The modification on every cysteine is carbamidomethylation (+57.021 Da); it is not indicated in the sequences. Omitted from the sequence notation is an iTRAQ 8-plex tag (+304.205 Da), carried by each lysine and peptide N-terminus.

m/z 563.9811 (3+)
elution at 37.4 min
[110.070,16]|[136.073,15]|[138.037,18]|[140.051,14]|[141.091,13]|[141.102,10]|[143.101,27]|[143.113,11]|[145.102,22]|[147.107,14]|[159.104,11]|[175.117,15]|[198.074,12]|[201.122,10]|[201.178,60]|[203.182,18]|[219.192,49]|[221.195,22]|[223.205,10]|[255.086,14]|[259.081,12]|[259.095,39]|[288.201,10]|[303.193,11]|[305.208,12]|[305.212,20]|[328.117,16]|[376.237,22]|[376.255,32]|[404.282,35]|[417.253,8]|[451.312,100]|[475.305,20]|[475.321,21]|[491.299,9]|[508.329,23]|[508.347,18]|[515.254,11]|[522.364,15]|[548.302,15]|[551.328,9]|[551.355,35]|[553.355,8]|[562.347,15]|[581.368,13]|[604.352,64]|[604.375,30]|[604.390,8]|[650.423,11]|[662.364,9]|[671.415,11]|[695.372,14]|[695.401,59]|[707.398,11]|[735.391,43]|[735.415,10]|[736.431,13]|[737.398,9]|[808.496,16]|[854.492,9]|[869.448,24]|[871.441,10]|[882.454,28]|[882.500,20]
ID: AVEMFIDEK
Probability: 99%
Other contenders: none in contention
Modified residues: only the fixed ones; Theoretical neutral mass: 1688.9269 Da; Mass error: -3.2 ppm; Intensity explained: 25%; Cleavages seen: 7 of 8; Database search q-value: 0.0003; Precursor neutral mass: 1688.921 Da; Order taken from the database: D7-E8
Identified fragments:
mz,ion
305.208,intact tag
376.237,b1
451.312,y1
475.321,b2
562.347,y2-H2O
604.352,b3
695.372,y3
707.398,a4
735.391,b4
882.454,b5

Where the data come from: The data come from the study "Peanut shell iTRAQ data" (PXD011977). The sample was obtained from Arachis hypogaea. Experimental condition: run type: fraction series; material: shell; extract: high-pH reversed-phase peptide fraction; itraq channels: mixed treatment conditions. Peptides were generated by digestion with trypsin. Acquisition instrument: TripleTOF 5600.